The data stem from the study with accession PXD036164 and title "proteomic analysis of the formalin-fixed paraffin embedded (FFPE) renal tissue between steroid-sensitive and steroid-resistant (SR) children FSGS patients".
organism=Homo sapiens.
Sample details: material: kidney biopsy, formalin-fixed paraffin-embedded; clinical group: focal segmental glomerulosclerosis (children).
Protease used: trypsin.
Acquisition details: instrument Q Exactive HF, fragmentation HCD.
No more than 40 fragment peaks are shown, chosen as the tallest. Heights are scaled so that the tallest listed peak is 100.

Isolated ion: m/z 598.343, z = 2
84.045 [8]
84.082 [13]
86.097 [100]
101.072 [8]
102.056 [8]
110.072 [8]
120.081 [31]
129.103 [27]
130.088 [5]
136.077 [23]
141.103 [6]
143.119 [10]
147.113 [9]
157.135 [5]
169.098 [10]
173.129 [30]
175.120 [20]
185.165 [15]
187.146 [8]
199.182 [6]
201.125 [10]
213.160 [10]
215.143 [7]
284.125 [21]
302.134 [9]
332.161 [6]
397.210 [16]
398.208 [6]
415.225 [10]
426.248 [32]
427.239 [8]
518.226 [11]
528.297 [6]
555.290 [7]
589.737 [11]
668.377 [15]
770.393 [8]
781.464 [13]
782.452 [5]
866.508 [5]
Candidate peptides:
#1 (ac)-SATLILEPPGR (99%)
Calculated mass: 1194.6608 Da | Share of listed intensity explained: 47% | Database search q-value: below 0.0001
Interpreted peaks: E-H2O immonium 84.05; L/I immonium 86.10; a1 102.06; y1 175.12; b3-H2O 284.13; b3 302.13; b4-H2O 397.21; b4 415.23; y4 426.25; b5 528.30; y5 555.29; y6 668.38; y7 781.46